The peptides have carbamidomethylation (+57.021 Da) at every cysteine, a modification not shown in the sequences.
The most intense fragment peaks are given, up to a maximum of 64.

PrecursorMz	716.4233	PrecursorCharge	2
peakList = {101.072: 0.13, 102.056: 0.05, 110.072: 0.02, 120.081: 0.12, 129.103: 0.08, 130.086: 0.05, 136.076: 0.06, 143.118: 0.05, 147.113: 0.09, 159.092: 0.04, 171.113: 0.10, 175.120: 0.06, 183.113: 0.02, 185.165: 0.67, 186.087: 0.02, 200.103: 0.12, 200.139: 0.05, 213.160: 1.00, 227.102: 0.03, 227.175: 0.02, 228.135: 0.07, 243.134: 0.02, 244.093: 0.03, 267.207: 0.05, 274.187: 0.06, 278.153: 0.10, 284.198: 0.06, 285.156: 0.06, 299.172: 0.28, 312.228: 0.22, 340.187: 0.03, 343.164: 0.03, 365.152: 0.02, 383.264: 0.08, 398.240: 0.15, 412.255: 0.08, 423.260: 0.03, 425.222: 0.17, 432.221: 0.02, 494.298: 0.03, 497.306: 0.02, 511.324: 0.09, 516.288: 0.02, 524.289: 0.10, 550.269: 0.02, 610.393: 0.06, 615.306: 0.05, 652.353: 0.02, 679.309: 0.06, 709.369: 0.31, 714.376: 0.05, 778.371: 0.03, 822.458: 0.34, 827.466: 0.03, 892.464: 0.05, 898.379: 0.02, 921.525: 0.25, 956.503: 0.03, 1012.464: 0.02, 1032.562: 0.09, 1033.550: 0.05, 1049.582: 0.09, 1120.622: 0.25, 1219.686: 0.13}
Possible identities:
1. VLVAQVLGQVFMK [firm]
PTMs: none
Formula: C67H114N16O16S
Theoretical neutral mass: 1430.8319 Da
Precursor mass error: +0.1 ppm
Matched intensity: 84%
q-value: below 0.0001
Ions assigned:
101.072 → imm Q
120.081 → imm F
129.103 → y1-18
130.086 → y1-17
143.118 → int VA-28
147.113 → y1
171.113 → int VA
185.165 → a2
186.087 → int GQ
200.103 → int AQ
200.139 → int QV-28
213.160 → b2
228.135 → int QV
278.153 → y2
284.198 → int LVA
285.156 → int GQV
299.172 → int VAQ
312.228 → b3
383.264 → b4
398.240 → int VAQV
412.255 → int LVAQ
425.222 → y3
494.298 → b5-17
511.324 → b5
524.289 → y4
610.393 → b6
652.353 → y5
709.369 → y6
822.458 → y7
921.525 → y8
1032.562 → y9-17
1049.582 → y9
1120.622 → y10
1219.686 → y11
Probable second peptide in the scan: VDQVDDPELLELVEM(ox)EVR [z=3] - y1 175.120, y2 274.187, b3 343.164, y4 550.269, y5 679.309, y6 778.371, b8 898.379

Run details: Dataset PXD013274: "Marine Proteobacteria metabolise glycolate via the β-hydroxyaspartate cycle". Species: Paracoccus denitrificans PD1222. Protease for the digest: trypsin. Spectra were acquired on Q Exactive.